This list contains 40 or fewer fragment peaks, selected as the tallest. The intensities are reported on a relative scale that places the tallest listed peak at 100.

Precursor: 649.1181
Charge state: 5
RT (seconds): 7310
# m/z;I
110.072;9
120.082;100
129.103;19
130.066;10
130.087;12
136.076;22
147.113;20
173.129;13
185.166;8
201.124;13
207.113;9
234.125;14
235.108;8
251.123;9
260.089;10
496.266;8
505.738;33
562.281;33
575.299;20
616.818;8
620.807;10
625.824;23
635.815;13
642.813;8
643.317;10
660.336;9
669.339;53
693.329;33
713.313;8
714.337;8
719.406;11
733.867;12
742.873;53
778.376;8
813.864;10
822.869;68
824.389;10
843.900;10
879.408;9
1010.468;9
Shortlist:
#1 SLGHSRGEADLFDSGDIFSTGTGSQSVERTK (very likely, 90%)
Chemical formula: C135H213N41O52
Cleavages seen: 13 of 30
Neutral mass: 3240.554 Da
Order not shown by the fragments: S1-L2, G3-D10, S14-D16, G21-T22, G23-Q25, S26-T30
Annotation: imm. H (110.072), imm. F (120.082), y1-H2O (129.103), y1-NH3 (130.087), y1 (147.113), a2 (173.129), b2 (201.124), internal-FS-CO (207.113), internal-FS (235.108), internal-DSG (260.089), y9 2+ (496.266), b10 2+ (505.738), b11 2+ (562.281), y11 2+ (575.299), y12-H2O 2+ (616.818), y12 2+ (625.824), b12 2+ (635.815), y13-H2O 2+ (660.336), y13 2+ (669.339), b13 2+ (693.329), y6 (719.406), y14-H2O 2+ (733.867), y14 2+ (742.873), b16-H2O 2+ (813.864), b16 2+ (822.869), b17 2+ (879.408), b10 (1010.468)

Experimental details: Taxonomy: Homo sapiens. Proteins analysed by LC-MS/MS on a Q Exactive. Sample conditions: method: Q Exactive, LC-MS/MS. Digestion of the proteins employed trypsin. Fragmentation = HCD.